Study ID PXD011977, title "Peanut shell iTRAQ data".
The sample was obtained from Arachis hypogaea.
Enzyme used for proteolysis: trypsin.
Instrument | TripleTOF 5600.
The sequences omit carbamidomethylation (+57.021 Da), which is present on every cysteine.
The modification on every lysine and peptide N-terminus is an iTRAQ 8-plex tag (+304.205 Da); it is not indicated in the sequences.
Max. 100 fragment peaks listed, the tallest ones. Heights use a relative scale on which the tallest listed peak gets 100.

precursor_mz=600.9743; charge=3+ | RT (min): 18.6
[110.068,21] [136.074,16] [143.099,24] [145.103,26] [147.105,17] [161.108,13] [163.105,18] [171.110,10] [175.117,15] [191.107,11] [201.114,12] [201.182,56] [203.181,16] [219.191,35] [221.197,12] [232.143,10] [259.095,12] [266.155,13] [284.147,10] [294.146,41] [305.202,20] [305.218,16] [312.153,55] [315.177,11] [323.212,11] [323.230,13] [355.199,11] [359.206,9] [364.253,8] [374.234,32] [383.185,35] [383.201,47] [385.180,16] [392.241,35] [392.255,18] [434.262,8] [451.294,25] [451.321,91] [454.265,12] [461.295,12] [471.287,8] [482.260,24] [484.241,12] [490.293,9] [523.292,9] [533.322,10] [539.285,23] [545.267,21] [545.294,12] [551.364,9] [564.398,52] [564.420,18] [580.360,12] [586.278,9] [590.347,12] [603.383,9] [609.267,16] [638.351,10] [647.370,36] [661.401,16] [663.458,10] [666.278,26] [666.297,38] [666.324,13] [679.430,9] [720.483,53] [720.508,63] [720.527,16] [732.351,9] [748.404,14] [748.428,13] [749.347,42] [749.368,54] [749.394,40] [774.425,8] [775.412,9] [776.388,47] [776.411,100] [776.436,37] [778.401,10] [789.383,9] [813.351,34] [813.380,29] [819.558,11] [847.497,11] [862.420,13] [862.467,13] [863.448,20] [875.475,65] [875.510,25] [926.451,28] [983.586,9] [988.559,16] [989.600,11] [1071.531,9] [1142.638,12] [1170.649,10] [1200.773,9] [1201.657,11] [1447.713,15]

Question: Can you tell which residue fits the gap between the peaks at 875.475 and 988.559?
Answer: The peaks are 113.084 apart, matching leucine or isoleucine (L/I) with residue mass 113.084.

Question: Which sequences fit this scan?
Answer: SPTGEVIFGGETM(+15.99)R
Estimated confidence: 0.99

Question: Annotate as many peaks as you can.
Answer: 175.117 = y1 +R, 609.267 = y5, 666.297 = y6 +G, 813.351 = y7 +F, 926.451 = y8 +I, 392.241 = b1 +S, 590.347 = b3 +PT, 647.370 = b4 +G, 776.411 = b5 +E, 875.475 = b6 +V, 988.559 = b7 +I, 359.206 = y3-CH4SO, 545.267 = y5-CH4SO, 471.287 = b2-H2O, 364.253 = a1, 461.295 = a2

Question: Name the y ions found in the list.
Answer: y1, y5, y6, y7 and y8.

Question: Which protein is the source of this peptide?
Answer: Photosystem II D2 protein (DS421_19g655850, A0A6B9V8M8), residues 557 to 570; it is shared, with other genes numbering 1.

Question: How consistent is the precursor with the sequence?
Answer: Error in ppm: -1.1 (calculated m/z 600.9750).